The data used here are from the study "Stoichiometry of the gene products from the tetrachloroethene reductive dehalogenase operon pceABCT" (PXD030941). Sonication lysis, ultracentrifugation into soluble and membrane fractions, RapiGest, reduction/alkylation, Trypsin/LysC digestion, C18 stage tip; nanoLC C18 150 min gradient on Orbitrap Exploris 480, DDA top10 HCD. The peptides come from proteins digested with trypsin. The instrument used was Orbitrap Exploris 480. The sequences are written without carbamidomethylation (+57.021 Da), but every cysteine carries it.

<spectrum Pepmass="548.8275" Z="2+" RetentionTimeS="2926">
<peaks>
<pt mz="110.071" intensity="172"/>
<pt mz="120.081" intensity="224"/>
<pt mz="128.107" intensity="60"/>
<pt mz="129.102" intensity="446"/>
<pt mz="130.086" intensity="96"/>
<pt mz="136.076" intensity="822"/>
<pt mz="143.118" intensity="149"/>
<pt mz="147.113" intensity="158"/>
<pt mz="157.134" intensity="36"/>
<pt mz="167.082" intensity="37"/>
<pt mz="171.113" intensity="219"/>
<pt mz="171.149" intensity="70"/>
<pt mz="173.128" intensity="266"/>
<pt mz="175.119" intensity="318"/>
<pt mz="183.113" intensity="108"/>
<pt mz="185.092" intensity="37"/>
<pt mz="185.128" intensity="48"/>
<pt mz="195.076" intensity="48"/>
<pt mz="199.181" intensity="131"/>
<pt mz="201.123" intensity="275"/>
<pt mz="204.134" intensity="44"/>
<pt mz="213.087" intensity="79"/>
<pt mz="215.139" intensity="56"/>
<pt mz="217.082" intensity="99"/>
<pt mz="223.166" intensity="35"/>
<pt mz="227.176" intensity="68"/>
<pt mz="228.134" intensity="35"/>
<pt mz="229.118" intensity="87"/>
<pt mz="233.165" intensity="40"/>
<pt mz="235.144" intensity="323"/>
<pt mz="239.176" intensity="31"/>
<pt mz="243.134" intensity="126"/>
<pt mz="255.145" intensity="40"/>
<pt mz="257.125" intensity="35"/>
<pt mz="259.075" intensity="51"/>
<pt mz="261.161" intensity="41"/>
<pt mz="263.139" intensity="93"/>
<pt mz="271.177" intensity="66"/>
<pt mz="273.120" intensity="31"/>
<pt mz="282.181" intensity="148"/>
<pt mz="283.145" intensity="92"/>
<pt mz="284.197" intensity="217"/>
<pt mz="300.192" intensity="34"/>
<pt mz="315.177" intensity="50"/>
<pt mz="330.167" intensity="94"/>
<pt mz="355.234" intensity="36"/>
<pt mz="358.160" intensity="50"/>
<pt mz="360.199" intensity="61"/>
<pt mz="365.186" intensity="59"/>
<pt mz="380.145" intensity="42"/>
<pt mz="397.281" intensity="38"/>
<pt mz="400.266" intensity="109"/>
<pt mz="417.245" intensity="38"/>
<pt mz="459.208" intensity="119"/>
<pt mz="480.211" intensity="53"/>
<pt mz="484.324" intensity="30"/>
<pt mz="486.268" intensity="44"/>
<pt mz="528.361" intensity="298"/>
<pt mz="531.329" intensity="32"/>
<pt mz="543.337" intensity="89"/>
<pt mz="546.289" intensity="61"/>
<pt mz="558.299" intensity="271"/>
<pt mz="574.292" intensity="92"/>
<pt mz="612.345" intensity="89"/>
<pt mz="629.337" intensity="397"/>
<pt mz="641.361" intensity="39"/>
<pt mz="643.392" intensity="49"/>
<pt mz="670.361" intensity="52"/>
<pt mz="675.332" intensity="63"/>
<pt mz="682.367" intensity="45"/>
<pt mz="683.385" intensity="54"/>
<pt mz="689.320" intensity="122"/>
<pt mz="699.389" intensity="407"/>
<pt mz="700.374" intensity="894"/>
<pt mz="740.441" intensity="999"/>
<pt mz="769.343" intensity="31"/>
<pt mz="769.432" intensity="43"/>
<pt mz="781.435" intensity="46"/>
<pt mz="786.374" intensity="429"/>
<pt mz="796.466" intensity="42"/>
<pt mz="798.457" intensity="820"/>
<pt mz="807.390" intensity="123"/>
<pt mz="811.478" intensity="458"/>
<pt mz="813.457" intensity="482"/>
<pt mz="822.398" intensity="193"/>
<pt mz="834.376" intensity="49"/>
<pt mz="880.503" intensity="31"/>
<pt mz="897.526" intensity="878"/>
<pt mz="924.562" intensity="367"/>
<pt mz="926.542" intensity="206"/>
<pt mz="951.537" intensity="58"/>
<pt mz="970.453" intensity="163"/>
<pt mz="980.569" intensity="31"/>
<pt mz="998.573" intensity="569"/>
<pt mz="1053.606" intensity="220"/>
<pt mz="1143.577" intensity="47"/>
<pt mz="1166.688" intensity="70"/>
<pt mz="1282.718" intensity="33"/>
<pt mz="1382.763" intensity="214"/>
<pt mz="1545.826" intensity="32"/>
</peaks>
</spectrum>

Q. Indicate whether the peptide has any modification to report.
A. Modifications to report: none.

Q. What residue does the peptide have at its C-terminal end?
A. Arginine, written R.

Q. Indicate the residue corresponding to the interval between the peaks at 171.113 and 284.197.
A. Taking the difference yields 113.084, in agreement with leucine or isoleucine (L/I), residue mass 113.084.

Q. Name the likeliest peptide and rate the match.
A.
* AVIIAAGTQPR (confidence 99%)

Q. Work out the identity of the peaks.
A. 143.118 a_2 | 171.113 b_2 | 175.119 y_1 | 255.145 y_2-NH3 | 284.197 b_3 | 397.281 b_4 | 558.299 y_5 | 629.337 y_6 | 682.367 y_7-H2O | 700.374 y_7 | 813.457 y_8 | 926.542 y_9
Probably mixed in: VYTDLELAPDKPRK [z=3] - 147.113 y_1 | 263.139 b_2 | 400.266 y_3 | 528.361 y_4 | 643.392 y_5 | 740.441 y_6 | 811.478 y_7 | 924.562 y_8 | 1053.606 y_9 | 1166.688 y_10 | 1382.763 y_12 | 1545.826 y_13